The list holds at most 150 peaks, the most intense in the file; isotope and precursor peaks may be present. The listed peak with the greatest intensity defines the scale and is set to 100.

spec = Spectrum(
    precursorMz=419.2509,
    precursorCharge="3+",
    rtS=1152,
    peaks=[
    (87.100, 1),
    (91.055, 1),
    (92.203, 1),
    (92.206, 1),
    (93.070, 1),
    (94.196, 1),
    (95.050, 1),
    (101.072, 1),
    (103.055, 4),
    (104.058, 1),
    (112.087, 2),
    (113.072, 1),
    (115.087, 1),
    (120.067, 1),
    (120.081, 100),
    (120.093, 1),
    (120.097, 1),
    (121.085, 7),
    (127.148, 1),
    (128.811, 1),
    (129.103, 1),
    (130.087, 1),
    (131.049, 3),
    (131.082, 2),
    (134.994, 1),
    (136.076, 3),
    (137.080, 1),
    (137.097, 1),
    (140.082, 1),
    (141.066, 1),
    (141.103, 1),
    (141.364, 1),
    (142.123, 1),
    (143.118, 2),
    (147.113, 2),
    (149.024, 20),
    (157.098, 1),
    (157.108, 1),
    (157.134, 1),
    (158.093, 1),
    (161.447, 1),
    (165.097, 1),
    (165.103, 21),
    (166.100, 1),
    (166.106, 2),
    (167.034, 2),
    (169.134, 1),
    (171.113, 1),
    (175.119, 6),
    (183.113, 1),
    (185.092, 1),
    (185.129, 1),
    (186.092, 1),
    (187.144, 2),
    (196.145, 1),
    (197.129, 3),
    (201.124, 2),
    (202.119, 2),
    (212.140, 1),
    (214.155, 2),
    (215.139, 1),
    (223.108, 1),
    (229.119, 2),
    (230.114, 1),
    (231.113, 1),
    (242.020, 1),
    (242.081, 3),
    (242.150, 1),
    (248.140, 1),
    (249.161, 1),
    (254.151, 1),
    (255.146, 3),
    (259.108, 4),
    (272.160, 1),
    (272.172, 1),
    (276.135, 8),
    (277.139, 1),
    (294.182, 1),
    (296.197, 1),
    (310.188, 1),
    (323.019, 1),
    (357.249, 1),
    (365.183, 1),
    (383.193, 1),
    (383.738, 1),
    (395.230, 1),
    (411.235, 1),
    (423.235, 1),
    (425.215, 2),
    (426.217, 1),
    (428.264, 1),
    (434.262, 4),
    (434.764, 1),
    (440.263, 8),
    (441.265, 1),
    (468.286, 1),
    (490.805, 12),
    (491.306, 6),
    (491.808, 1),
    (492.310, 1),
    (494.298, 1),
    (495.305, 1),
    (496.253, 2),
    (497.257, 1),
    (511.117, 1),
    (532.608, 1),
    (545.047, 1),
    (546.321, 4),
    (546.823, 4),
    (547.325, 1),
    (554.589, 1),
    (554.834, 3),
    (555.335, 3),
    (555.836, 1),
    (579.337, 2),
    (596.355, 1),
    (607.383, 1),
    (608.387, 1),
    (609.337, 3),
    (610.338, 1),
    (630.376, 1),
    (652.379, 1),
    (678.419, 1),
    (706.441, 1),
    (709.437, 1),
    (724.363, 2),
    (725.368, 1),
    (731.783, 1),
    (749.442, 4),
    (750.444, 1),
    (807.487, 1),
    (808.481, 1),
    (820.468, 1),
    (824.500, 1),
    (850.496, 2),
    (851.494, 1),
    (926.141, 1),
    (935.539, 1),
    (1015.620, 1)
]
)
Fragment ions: y1 +R (175.119) | y2 +P (272.172) | y4 +PA (440.263) | y7²⁺ +GIR (383.738) | y8²⁺ +T (434.262) | y9²⁺ +L (490.805) | y10²⁺ +Q (554.834) | b2 +FQ (276.135) | y1-H2O (157.108) | y1-NH3 (158.093) | y2-NH3 (255.146) | y4-NH3 (423.235) | y5-NH3 (579.337) | y7-NH3 (749.442) | y8-NH3 (850.496) | y10-NH3²⁺ (546.321) | b2-NH3 (259.108) | a2 (248.140) | internal GI-CO (143.118) | internal GI (171.113) | internal LT-CO (187.144) | internal LT-H2O (197.129) | internal QL-CO (214.155) | internal LT (215.139) | internal QL (242.150) | internal LTG-H2O (254.151) | internal LTG (272.160) | internal TGIR (428.264) | imm(Q) (101.072) | imm(R-NH3) (112.087) | imm(F) (120.081) | imm(F)+i (121.085) | b2+i (277.139) | y8²⁺+i (434.764) | y4+i (441.265) | y9²⁺+i (491.306) | y9²⁺+2i (491.808) | y9²⁺+3i (492.310) | y10-NH3²⁺+i (546.823) | y10-NH3²⁺+2i (547.325) | y10²⁺+i (555.335) | y10²⁺+2i (555.836) | y7-NH3+i (750.444) | y8-NH3+i (851.494)
First choice: FQLTGIRPAPR, very high, 99%
Modified residues: none
Error: +8.9 ppm
Intensity explained: 64%
Cleavages seen: 7 of 10
Neutral mass: 1254.731 Da
Residues the ladder does not order: G5-R7, P8-A9

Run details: Digestion protease: trypsin. The spectra come from Q Exactive, and fragmentation was by HCD.